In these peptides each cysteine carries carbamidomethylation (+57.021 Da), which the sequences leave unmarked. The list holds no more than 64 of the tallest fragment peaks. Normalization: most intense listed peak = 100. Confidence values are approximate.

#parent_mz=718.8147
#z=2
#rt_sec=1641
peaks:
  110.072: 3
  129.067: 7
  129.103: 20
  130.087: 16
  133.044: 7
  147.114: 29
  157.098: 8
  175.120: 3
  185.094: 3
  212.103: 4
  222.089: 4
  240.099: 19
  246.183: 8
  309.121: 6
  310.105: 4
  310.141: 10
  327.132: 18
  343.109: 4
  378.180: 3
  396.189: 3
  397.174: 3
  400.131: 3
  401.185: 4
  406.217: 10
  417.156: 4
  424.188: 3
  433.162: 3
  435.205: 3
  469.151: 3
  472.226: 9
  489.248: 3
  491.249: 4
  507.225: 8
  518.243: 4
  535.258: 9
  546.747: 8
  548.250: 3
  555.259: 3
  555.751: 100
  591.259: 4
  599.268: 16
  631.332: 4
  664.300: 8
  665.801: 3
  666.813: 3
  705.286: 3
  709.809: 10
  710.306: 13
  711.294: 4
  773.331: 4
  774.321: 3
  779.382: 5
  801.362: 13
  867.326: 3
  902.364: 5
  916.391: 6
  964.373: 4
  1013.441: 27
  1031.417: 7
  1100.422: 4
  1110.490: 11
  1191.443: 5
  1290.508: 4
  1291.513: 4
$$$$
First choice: [Gln->pyro-Glu]-QQSPPDHEECVK 0.99
Mods: cyclisation to pyroglutamate on the N-terminus
Molecular formula: C59H89N17O23S
Precursor mass error: +7.7 ppm
Bond coverage: 10 of 11
Protein match: Anoctamin-1 (ANO1, Q5XXA6)
Precursor neutral mass: 1435.615 Da
Labelled peaks: 147.114 y1 +K; 246.183 y2 +V; 406.217 y3 +C; 535.258 y4 +E; 664.300 y5 +E; 801.362 y6 +H; 401.185 y6 2+; 916.391 y7 +D; 1013.441 y8 +P; 507.225 y8 2+; 1110.490 y9 +P; 555.751 y9 2+; 599.268 y10 2+ +S; 240.099 b2 +[Gln->pyro-Glu]-QQ; 327.132 b3 +S; 424.188 b4 +P; 773.331 b7 +PDH; 902.364 b8 +E; 1031.417 b9 +E; 1191.443 b10 +C; 1290.508 b11 +V; 129.103 y1-H2O; 130.087 y1-NH3; 546.747 y9-H2O 2+; 222.089 b2-H2O; 309.121 b3-H2O; 310.105 b3-NH3; 212.103 a2; 396.189 a4; 709.809 precursor-H2O 2+; 710.306 precursor-NH3 2+; 157.098 int. SP-CO; 185.094 int. SP; 310.141 int. PPD; 397.174 int. SPPD; 705.286 int. PPDHEE; 110.072 Imm-H; 133.044 Imm-C(cam); 1291.513 b11 iso1

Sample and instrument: The sample was obtained from Homo sapiens. The sample: method: Q Exactive, LC-MS/MS. Enzyme: trypsin. Method used for fragmentation: HCD.